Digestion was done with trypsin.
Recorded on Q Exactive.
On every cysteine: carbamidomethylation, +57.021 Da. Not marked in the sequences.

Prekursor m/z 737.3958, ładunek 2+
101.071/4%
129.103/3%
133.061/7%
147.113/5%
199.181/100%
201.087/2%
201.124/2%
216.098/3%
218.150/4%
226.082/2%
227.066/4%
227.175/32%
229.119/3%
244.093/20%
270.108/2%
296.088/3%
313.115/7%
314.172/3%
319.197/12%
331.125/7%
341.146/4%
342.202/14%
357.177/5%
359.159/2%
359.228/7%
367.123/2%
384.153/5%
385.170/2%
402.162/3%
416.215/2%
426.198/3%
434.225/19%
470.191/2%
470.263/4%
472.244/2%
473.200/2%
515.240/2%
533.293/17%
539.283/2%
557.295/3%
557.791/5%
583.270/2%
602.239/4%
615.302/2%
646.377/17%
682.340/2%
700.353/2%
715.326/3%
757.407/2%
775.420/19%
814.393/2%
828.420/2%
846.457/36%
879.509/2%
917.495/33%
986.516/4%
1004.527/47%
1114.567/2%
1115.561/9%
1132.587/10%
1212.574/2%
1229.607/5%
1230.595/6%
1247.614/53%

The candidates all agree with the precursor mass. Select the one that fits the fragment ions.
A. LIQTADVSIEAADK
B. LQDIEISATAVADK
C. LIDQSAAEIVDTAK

C, that is, LIDQSAAEIVDTAK. b and y ions matched in the spectrum: 3 for A, 4 for B and 16 for C.

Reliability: 0.99
Peak labels: y1 at 147.113 | y2 at 218.150 | y3 at 319.197 | y4 at 434.225 | y5 at 533.293 | y6 at 646.377 | y7 at 775.420 | y8 at 846.457 | y9 at 917.495 | y10 at 1004.527 | y11 at 1132.587 | y12 at 1247.614 | b2 at 227.175 | b3 at 342.202 | b4 at 470.263 | b5 at 557.295 | y1-H2O at 129.103 | y2-NH3 at 201.124 | y4-H2O at 416.215 | y7-H2O at 757.407 | y10-H2O at 986.516 | y11-H2O at 1114.567 | y11-NH3 at 1115.561 | y11-H2O++ at 557.791 | y12-H2O at 1229.607 | y12-NH3 at 1230.595 | y12-H2O++ at 615.302 | b5-H2O at 539.283 | b7-NH3 at 682.340 | a2 at 199.181 | AE internal at 201.087 | QS internal at 216.098 | ID internal at 229.119 | DQ internal at 244.093 | DQS-H2O internal at 313.115 | AEI internal at 314.172 | DQS internal at 331.125 | IDQ internal at 357.177 | SAAE internal at 359.159 | DQSA internal at 402.162 | imm. Q at 101.071